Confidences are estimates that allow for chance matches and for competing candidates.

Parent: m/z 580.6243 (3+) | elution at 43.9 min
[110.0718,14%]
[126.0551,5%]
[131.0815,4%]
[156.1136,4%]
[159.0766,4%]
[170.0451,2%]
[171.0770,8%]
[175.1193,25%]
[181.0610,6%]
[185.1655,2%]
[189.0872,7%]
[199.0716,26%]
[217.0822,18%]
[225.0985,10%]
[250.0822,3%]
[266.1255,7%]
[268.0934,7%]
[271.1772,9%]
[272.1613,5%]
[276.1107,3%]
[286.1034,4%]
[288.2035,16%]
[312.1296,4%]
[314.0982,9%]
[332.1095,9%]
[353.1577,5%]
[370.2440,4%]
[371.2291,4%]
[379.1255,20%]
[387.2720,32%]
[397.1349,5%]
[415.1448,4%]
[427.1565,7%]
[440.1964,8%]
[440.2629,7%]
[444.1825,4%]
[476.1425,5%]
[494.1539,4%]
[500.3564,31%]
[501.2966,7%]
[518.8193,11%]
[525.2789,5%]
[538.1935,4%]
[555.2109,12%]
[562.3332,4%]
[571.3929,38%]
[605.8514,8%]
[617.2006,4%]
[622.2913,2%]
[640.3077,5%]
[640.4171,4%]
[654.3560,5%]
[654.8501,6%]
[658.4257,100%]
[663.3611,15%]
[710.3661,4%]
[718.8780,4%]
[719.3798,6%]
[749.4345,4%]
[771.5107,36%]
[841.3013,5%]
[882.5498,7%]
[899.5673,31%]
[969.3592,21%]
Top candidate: [Gln->pyro-Glu]-QSSEDSSHQISALVLR, very high, 99%
Mods: cyclisation to pyroglutamate on the N-terminus | Calculated mass: 1738.8486 Da | Precursor error: +1.4 ppm | Cleavages seen: 14 of 15 | Neutral mass: 1738.851 Da | Stretches of unproven order: Q1-S2
Ions assigned:
m/z 110.0718: imm H
m/z 131.0815: internal SA-CO
m/z 159.0766: internal SA
m/z 171.0770: a2
m/z 175.1193: y1
m/z 181.0610: b2-H2O
m/z 189.0872: internal SE-CO
m/z 199.0716: b2
m/z 217.0822: internal SE
m/z 225.0985: internal SH
m/z 266.1255: internal HQ
m/z 268.0934: b3-H2O
m/z 271.1772: y2-NH3
m/z 272.1613: internal ISA
m/z 286.1034: b3
m/z 288.2035: y2
m/z 312.1296: internal SSH
m/z 314.0982: internal SED-H2O
m/z 332.1095: internal SED
m/z 353.1577: internal SHQ
m/z 370.2440: y3-NH3
m/z 371.2291: internal SALV
m/z 387.2720: y3
m/z 397.1349: b4-H2O
m/z 415.1448: b4
m/z 427.1565: internal DSSH
m/z 500.3564: y4
m/z 518.8193: y9^2+
m/z 562.3332: y10^2+
m/z 571.3929: y5
m/z 605.8514: y11^2+
m/z 617.2006: b6
m/z 640.4171: y6-H2O
m/z 654.3560: y12-H2O^2+
m/z 654.8501: y12-NH3^2+
m/z 658.4257: y6
m/z 663.3611: y12^2+
m/z 718.8780: y13-H2O^2+
m/z 719.3798: y13-H2O^2+ 13C
m/z 771.5107: y7
m/z 841.3013: b8
m/z 882.5498: y8-NH3
m/z 899.5673: y8
m/z 969.3592: b9

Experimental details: Organism: Homo sapiens. Peptides were produced with trypsin as the protease. Ions fragmented via HCD.